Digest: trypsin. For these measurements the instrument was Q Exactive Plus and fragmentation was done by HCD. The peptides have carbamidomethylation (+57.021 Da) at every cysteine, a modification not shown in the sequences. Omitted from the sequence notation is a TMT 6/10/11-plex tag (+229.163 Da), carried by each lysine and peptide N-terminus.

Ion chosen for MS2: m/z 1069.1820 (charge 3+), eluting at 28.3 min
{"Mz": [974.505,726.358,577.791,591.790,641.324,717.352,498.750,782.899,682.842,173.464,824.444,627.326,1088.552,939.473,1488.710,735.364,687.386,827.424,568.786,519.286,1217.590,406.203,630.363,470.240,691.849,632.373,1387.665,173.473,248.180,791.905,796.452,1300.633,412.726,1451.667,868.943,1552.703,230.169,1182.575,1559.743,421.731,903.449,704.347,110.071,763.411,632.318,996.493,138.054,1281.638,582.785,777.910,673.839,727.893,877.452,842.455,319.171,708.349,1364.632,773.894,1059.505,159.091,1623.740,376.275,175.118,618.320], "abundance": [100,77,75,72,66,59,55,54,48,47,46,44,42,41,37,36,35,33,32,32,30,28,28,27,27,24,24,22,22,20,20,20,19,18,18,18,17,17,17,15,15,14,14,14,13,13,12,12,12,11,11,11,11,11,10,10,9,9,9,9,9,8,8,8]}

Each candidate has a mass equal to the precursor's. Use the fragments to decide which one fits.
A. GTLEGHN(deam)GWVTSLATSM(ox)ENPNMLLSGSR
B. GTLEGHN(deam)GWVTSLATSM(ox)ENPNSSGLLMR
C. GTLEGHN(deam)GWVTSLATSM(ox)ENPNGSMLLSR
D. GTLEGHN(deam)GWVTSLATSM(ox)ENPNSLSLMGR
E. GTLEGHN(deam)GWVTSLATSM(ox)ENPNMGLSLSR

A, peptide GTLEGHN(deam)GWVTSLATSM(ox)ENPNMLLSGSR.

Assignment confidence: very high
Fragment matches: 110.071 imm H, 159.091 imm W, 175.118 y1, 230.169 cleaved tag, 319.171 y3, 406.203 y4, 412.726 b6++, 470.240 b7++, 498.750 b8++, 519.286 y5, 582.785 b9-H2O++, 591.790 b9++, 630.363 b4, 632.318 b10-H2O++, 632.373 y6, 641.324 b10++, 682.842 b11-H2O++, 687.386 b5, 691.849 b11++, 726.358 b12-H2O++, 735.364 b12++, 763.411 y7, 782.899 b13-H2O++, 791.905 b13++, 796.452 a6, 824.444 b6, 827.424 b14++, 868.943 b15-H2O++, 877.452 y8, 939.473 b7, 974.505 y9, 996.493 b8, 1059.505 b18++, 1088.552 y10, 1182.575 b9, 1217.590 y11, 1281.638 b10, 1300.633 y12-CH4SO, 1364.632 y12, 1387.665 y13-CH4SO, 1451.667 y13, 1488.710 y14-CH4SO, 1552.703 y14, 1559.743 y15-CH4SO, 1623.740 y15